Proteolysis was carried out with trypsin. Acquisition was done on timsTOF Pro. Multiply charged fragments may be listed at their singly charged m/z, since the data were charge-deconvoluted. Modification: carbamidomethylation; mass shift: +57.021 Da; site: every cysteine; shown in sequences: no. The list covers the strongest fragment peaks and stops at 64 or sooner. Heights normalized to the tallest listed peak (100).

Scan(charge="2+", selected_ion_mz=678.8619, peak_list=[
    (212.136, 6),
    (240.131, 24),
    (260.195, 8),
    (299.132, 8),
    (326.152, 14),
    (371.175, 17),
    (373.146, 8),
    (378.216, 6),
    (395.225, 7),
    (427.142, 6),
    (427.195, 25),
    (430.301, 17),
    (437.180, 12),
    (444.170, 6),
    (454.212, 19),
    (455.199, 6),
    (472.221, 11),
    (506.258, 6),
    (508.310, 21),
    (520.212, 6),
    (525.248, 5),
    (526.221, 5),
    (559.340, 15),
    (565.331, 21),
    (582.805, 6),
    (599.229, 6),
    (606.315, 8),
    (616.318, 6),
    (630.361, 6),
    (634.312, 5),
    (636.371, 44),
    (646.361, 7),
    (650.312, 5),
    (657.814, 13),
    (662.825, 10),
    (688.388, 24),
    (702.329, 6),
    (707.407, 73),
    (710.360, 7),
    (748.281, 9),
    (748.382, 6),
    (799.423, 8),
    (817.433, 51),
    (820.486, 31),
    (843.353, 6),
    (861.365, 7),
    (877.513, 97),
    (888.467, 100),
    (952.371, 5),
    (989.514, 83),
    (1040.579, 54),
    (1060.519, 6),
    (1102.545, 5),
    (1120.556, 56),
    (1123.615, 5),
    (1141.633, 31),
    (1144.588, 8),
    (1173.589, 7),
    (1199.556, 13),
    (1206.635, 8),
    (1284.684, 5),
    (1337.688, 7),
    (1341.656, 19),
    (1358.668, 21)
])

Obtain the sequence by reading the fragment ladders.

The precursor is at m/z 678.8619, its charge is 2+, and its neutral mass is 1355.709 Da.

y-ion series, C-terminus onward, starting at 19.018 (water plus a proton):
y? 395.225: +376.207 = an unassigned stretch
y? 508.310: +113.085 = L/I
y? 565.331: +57.021 = G
y? 636.371: +71.040 = A
y? 707.407: +71.036 = A
y? 820.486: +113.079 = L/I
y? 877.513: +57.027 = G
y? 1040.579: +163.066 = Y
y? 1141.633: +101.054 = T
Delta (MH+ - last y): 215.08 = maybe N + T, or Q + S; order not shown

That gives [215.08 Da]TYGLAAGL[376.207 Da]; these steps do not settle the rest. L = Leu or Ile.

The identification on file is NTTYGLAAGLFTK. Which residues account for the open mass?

215.08: NT, 215.091 by calculation
376.207: FTK, 376.211 by calculation
Calculated mass 1355.709 Da; observed 1355.709 Da.

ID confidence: very high
Labelled peaks: 395.225 [y3], 508.310 [y4], 565.331 [y5], 636.371 [y6], 707.407 [y7], 820.486 [y8], 877.513 [y9], 1040.579 [y10], 1141.633 [y11], 650.312 [b6], 1123.615 [y11-H2O], 299.132 [b3-H2O]